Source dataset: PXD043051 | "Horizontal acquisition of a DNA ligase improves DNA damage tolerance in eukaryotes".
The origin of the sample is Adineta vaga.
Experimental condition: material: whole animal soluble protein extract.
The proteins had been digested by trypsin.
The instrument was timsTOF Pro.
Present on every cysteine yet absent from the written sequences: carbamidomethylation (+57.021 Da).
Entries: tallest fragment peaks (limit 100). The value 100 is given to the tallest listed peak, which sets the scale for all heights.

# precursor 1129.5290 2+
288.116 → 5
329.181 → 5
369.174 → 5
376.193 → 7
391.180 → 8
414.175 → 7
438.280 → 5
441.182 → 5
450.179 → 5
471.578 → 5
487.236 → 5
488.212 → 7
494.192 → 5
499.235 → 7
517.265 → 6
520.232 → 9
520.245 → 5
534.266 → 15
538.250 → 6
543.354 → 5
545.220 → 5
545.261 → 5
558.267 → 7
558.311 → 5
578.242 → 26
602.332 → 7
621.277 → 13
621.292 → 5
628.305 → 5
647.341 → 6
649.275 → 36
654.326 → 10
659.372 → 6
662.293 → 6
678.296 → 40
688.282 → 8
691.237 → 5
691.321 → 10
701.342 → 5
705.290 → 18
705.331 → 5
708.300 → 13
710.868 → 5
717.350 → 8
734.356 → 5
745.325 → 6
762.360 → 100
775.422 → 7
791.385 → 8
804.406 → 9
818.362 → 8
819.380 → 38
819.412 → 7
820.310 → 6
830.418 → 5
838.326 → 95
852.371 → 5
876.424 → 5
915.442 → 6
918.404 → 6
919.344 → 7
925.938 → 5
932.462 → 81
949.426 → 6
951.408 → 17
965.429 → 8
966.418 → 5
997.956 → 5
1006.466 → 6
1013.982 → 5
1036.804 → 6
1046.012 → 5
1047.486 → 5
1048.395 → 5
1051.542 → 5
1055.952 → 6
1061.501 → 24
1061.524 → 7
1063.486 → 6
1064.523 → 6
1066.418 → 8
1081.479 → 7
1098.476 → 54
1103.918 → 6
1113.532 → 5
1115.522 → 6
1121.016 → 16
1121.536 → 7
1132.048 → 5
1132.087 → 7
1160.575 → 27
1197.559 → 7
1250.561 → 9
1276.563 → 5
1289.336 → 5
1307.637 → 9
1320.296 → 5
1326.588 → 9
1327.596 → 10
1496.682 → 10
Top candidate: AACFQALGIEVFICGTESGLD [possible, 50%]; AACFQALGLEVFICGTESGLD [possible, 50%]
Peaks accounted for under the best match: 391.180 y4, 450.179 b4, 520.232 y5, 578.242 b5, 621.277 y6, 649.275 b6, 678.296 y7, 745.325 b7-17, 762.360 b7, 791.385 a8, 819.380 b8, 820.310 y8-18, 838.326 y8, 915.442 b9-17, 932.462 b9, 951.408 y9, 1061.501 b10, 1098.476 y10, 1121.016 precursor-17^2, 1160.575 b11, 1197.559 y11, 1307.637 b12, 1326.588 y12, 1327.596 y12 isotope, 1496.682 y14